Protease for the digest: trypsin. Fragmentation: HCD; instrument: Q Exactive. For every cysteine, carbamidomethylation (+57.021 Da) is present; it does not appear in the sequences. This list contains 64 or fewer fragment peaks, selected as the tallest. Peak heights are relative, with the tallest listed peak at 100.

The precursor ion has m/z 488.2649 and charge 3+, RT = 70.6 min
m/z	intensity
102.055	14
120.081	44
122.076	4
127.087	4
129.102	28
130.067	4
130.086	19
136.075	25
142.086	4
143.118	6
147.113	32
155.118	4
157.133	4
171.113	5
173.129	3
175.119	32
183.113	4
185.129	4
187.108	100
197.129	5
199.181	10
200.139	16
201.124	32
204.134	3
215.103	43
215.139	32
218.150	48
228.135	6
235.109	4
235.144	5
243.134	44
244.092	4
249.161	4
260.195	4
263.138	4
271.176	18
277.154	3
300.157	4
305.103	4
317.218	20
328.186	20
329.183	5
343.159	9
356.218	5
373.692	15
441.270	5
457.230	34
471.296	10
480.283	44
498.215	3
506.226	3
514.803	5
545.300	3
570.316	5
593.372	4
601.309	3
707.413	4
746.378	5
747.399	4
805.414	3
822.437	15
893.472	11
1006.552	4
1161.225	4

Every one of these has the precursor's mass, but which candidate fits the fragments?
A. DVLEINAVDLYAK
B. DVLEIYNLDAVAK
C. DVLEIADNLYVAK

The answer is C. Match counts for b and y ions: 8 for A, 9 for B and 13 for C.

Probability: 0.99
Fragment matches: {"E immonium": 102.055, "y1-H2O+": 129.102, "y1-NH3+": 130.086, "Y immonium": 136.075, "int VA-CO": 143.118, "y1+": 147.113, "int IA-CO": 157.133, "int VA": 171.113, "int IA": 185.129, "a2+": 187.108, "y2-H2O+": 200.139, "y2-NH3+": 201.124, "b2+": 215.103, "int LE-CO": 215.139, "y2+": 218.150, "int NL": 228.135, "int YV-CO": 235.144, "int LE": 243.134, "int LY-CO": 249.161, "int YV": 263.138, "int LY": 277.154, "int IAD": 300.157, "y3+": 317.218, "b3+": 328.186, "int DNL": 343.159, "int LEI": 356.218, "b4+": 457.230, "y4+": 480.283, "int DNLY": 506.226, "b5+": 570.316, "y5+": 593.372, "y6+": 707.413, "y7-NH3+": 805.414, "y7+": 822.437, "y8+": 893.472, "y9+": 1006.552}